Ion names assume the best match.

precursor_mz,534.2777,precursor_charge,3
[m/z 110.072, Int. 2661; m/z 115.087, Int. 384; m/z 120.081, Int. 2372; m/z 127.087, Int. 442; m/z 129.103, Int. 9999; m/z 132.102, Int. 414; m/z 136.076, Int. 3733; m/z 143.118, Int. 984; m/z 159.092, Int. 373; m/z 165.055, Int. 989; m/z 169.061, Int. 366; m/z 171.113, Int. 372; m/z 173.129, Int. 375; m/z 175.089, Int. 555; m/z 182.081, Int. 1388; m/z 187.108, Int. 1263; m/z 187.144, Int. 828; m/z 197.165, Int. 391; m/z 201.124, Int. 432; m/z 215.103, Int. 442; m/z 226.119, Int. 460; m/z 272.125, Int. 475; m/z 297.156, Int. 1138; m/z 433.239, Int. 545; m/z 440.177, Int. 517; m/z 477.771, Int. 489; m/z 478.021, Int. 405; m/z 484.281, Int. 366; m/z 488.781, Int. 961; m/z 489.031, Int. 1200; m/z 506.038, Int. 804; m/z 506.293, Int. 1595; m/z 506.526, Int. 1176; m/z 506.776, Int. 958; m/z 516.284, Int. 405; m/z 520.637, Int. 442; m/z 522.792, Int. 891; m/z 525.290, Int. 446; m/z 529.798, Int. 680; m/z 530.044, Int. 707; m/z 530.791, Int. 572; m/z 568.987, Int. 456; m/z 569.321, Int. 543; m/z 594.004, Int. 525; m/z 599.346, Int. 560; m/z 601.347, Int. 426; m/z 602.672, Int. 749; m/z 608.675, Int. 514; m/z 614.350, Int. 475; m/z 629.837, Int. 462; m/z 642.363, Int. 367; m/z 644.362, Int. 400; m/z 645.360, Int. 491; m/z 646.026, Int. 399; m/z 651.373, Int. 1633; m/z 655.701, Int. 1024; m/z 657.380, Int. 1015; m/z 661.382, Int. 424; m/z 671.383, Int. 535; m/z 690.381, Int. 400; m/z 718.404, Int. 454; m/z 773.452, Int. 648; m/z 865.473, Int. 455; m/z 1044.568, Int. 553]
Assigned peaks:
ion	m/z
y1	132.102
y7	773.452
y10	1044.568
y10^2	522.792
y12^2	629.837
b2-H2O	169.061
b5-H2O	440.177
Top candidate: EGGVDVGDVDAKAQKL
Probability correct: 90%
Other candidates: none
Molecular formula: C67H113N19O26; Monoisotopic mass: 1599.8104 Da; Share of listed intensity explained: 7%; Backbone bonds with an ion: 4 of 15; Species: Homo sapiens; Order taken from the database: E1-V4, D5-V6, G7-V9, D10-K15

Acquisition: Species listed for the study: Escherichia coli and Homo sapiens. The study asks whether proteasome-derived peptides act as antimicrobial defense peptides and how proteasome composition changes during bacterial infection. A549 lung epithelial cells were infected with Salmonella enterica for 1 or 4 hours in triplicate and analysed by whole-cell shotgun proteomics, peptidomics of proteasome-derived peptides (MAPP) and proteasome pull-down proteomics. Sample conditions: strain: A549; material: cells. A protease was not used on the sample before the peptides were measured. The instrument in this experiment was Orbitrap Exploris 480; ions were fragmented by HCD.